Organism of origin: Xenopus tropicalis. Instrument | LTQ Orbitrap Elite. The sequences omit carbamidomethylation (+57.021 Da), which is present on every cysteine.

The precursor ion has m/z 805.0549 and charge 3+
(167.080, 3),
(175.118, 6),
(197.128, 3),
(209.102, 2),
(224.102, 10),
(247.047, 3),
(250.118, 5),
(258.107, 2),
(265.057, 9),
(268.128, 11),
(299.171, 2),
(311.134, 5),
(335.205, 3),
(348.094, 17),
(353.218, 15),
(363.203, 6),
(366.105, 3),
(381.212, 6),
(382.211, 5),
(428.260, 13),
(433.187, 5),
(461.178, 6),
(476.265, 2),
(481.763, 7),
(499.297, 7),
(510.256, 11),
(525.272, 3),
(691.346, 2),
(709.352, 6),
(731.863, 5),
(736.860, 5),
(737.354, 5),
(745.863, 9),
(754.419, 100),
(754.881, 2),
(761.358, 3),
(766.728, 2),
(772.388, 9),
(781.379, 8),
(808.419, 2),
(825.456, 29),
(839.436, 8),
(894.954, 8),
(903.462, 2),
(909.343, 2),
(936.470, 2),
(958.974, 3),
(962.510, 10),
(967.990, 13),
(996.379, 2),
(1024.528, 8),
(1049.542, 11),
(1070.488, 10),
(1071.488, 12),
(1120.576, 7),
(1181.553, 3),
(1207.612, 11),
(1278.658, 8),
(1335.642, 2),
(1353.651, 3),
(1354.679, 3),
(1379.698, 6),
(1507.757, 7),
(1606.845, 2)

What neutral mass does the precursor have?
2412.143 Da, obtained as 3 × (m/z − 1.00728).

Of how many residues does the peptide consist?
A total of 24 residues.

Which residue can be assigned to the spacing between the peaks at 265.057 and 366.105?
A difference of 101.048 is observed; it matches threonine (T), residue mass 101.048.

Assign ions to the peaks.
ion	m/z
y1+	175.118
y4+	428.260
y5+	499.297
y8+	754.419
y9+	825.456
y10+	962.510
y10++	481.763
y11+	1049.542
y11++	525.272
y12+	1120.576
y13+	1207.612
y14+	1278.658
y15+	1379.698
y16+	1507.757
y18++	839.436
y19++	903.462
y20++	967.990
y21++	1024.528
b2+	265.057
b3+	366.105
y19-NH3++	894.954
y20-H2O++	958.974
b2-H3PO4+	167.080
b2-H2O+	247.047
b3-H3PO4+	268.128
b3-H2O+	348.094
b4-H3PO4+	381.212
b4-H2O+	461.178
b5-H3PO4+	510.256
b7-H3PO4+	709.352
b8-H3PO4+	808.419
b9-H3PO4+	936.470
b14-H3PO4+	1353.651
b15-H3PO4++	745.863
b16-H3PO4++	781.379
precursor-H3PO4+++	772.388
internal PV	197.128
internal HA	209.102
internal EQ	258.107
internal QAV	299.171

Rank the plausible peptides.
S(ph)PTIEQAVQTASASHAPSAAPVGR
Confidence: 0.99
Also possible: none found

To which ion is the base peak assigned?
m/z 754.419 is y8+: the last 8 residues (PSAAPVGR), charge 1+.

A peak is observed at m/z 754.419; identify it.
m/z 754.419 is assigned as y8+, that is, the last 8 residues (PSAAPVGR), charge 1+.